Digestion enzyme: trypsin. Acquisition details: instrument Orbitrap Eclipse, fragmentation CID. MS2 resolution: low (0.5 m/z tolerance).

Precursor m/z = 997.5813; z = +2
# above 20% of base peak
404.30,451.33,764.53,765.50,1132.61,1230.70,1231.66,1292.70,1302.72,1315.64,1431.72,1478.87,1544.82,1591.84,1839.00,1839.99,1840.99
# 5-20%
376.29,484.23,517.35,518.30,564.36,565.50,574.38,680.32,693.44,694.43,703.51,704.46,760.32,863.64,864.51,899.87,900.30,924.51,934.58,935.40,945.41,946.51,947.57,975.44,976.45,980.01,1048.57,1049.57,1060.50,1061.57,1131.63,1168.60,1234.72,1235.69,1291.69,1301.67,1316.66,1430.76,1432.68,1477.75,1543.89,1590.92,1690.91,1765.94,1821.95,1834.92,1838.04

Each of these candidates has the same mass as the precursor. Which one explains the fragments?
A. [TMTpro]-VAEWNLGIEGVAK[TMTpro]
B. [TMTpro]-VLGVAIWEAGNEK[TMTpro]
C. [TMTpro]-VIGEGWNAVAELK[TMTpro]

Choice C, [TMTpro]-VIGEGWNAVAELK[TMTpro].

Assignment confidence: high, 99%
Ions assigned: y1 (451.33) | y2 (564.36) | y3 (693.44) | y4 (764.53) | y5 (863.64) | y6 (934.58) | y7 (1048.57) | y8 (1234.72) | y9 (1291.69) | y11 (1477.75) | y12 (1590.92) | b1 (404.30) | b2 (517.35) | b3 (574.38) | b4 (703.51) | b5 (760.32) | b6 (946.51) | b7 (1060.50) | b8 (1131.63) | b9 (1230.70) | b10 (1301.67) | b11 (1430.76) | b12 (1543.89) | a1 (376.29) | b2 isotope (518.30) | y2 isotope (565.50) | y3 isotope (694.43) | y6 isotope (935.40) | b6 isotope (947.57) | y8 isotope (1235.69)